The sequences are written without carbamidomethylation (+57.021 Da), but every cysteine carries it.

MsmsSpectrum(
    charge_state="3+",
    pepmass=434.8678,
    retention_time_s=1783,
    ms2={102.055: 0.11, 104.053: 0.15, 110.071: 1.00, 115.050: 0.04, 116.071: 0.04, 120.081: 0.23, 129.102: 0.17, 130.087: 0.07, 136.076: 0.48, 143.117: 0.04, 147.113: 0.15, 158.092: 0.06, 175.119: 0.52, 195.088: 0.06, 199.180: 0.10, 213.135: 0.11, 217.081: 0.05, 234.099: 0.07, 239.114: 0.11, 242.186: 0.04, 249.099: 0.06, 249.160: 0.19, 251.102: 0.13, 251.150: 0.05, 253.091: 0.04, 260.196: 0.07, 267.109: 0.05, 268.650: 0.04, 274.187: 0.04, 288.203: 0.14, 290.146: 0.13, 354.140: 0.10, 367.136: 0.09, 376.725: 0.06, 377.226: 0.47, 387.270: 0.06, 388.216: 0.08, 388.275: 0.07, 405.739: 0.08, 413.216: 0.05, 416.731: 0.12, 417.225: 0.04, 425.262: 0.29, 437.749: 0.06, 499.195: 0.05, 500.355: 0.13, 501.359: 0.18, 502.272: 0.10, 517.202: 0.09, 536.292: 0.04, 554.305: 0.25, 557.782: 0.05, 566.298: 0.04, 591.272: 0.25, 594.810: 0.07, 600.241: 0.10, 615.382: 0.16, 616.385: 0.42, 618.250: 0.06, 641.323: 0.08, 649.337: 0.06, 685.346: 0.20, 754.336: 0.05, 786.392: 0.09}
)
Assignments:
175.119 y1+
288.203 y2+
425.262 y3+
213.135 y3++
554.305 y4+
685.346 y5+
786.392 y6+
239.114 b2+
354.140 b3+
517.202 b4+
618.250 b5+
158.092 y1-NH3+
536.292 y4-H2O+
268.650 y4-H2O++
499.195 b4-H2O+
600.241 b5-H2O+
217.081 internal TN[+0.9840]
249.099 internal EH-H2O
251.150 internal HI
267.109 internal EH
102.055 imm. E
104.053 imm. M
110.071 imm. H
136.076 imm. Y
Candidates:
1) HTN[+0.9840]YTMEHIR (possible)
2) HTN[+0.9840]YTMEHLR (possible)
The I/L forms fit the peaks equally well.

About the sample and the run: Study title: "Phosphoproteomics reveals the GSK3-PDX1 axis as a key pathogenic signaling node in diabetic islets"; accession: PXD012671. Species listed for the study: Homo sapiens and Mus musculus. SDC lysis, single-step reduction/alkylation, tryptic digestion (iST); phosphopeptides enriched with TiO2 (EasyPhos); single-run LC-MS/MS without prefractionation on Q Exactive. Protease for the digest: trypsin. Acquisition: HCD on Q Exactive.